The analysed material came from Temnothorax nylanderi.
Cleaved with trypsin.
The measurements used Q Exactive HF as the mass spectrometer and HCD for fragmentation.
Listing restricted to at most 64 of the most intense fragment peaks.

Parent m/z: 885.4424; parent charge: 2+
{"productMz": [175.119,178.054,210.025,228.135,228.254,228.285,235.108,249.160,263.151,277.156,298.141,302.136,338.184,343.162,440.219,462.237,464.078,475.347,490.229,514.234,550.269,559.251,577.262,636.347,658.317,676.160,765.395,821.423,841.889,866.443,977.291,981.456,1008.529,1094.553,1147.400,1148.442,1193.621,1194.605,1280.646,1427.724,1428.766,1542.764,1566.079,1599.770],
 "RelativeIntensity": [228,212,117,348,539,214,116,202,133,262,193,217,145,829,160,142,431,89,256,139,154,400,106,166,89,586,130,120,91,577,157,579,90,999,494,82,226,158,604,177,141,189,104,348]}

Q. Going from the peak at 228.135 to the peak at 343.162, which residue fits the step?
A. The distance between the peaks is 115.027, which fits the residue mass of aspartate (D), 115.027.

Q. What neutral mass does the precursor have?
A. The neutral mass is 1768.870 Da, from (m/z − 1.00728) × 2.

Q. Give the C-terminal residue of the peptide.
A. R, arginine.

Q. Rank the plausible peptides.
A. (cam)-LGDFSVIDTEFSNIR - fairly high

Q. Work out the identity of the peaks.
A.
  175.119 y1
  228.135 b2
  235.108 int. FS
  343.162 b3
  462.237 a4
  490.229 b4
  559.251 b5-H2O
  577.262 b5
  636.347 y5
  658.317 b6-H2O
  765.395 y6
  866.443 y7
  981.456 y8
  1094.553 y9
  1193.621 y10
  1280.646 y11
  1427.724 y12
  1542.764 y13
  1599.770 y14

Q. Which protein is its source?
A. Alpha-crystallin A chain isoform X1 (LOC112460519, A0A6J1QGP5, Temnothorax curvispinosus), residues 14 to 28; it is shared, with other genes numbering 1.